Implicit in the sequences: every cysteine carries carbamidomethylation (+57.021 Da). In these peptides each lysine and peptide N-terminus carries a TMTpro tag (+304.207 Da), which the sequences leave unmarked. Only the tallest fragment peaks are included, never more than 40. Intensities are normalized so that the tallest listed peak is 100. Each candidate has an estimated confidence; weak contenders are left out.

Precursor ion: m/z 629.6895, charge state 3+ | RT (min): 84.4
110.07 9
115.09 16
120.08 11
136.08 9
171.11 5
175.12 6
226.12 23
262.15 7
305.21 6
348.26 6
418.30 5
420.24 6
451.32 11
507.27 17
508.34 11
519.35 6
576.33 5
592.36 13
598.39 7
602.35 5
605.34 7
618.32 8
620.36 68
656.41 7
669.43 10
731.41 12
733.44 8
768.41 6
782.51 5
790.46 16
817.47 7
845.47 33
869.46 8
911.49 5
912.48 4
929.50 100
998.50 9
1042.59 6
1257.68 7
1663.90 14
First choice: N[Deamidated]SLPQIPTLNLESR
Est. probability: 99%
Calculated monoisotopic mass: 1886.0434 Da; Precursor error: +1.7 ppm; Intensity explained: 63%; Bonds covered: 9 of 13; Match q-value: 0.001; Source protein: Protein-tyrosine kinase 2-beta (Ptk2b, P70600); Position in protein: 374-387; Taxon: Rattus norvegicus
Annotated peaks: 175.12 [y1], 226.12 [PQ internal], 262.15 [y2], 305.21 [cleaved tag], 420.24 [b1], 507.27 [b2], 592.36 [a3], 602.35 [b3-H2O], 618.32 [y5], 620.36 [b3], 731.41 [y6], 817.47 [a5], 845.47 [b5], 911.49 [y8-H2O], 912.48 [y8-NH3], 929.50 [y8], 1042.59 [y9]

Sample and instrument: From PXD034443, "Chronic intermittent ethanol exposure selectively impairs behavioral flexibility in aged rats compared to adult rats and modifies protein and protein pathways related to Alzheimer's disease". Derived from Rattus norvegicus. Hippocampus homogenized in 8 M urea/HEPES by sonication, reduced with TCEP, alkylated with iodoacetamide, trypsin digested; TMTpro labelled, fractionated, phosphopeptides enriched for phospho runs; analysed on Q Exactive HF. Proteolysis was carried out with trypsin. Spectra from Q Exactive HF.